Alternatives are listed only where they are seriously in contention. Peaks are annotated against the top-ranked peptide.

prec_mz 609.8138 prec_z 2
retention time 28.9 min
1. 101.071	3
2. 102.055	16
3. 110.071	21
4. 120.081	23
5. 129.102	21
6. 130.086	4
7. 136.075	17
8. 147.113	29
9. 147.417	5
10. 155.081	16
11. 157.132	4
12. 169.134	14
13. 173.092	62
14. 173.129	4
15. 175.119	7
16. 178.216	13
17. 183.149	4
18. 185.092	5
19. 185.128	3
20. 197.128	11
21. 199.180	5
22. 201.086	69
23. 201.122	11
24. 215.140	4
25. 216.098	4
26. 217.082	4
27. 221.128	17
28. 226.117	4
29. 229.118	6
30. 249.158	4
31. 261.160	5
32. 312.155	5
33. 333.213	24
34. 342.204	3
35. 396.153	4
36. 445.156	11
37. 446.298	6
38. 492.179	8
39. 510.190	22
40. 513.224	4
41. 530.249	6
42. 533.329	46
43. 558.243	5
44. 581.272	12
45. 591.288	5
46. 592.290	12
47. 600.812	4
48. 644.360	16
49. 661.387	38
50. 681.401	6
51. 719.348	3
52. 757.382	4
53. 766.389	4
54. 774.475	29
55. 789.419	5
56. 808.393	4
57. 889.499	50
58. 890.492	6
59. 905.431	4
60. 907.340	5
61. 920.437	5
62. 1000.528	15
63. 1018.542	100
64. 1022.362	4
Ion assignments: 101.071 imm(Q), 102.055 imm(E), 129.102 y1-H2O+, 130.086 y1-NH3+, 147.113 y1+, 173.092 a2+, 173.129 internal SL-CO, 201.086 b2+, 201.122 internal SL, 216.098 internal QS, 229.118 internal DL, 333.213 y3+, 445.156 b4+, 446.298 y4+, 530.249 a5+, 533.329 y5+, 558.243 b5+, 600.812 precursor-H2O++, 644.360 y6-NH3+, 661.387 y6+, 774.475 y7+, 889.499 y8+, 890.492 y8+ 13C, 1000.528 y9-H2O+, 1018.542 y9+
Candidate sequences:
1. AEEDLQSLSVK (prob. 99%)
Formula: C51H87N13O21
Monoisotopic mass: 1217.6139 Da
Intensity explained: 66%
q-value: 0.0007
Peptide ends: one end was not made by the enzyme

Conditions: The sample: run type: standard; material: synthetic tryptic peptide pool. Mass spectrometer: Orbitrap Fusion ETD. Fragmentation method: HCD. Origin: chemical peptide synthesis.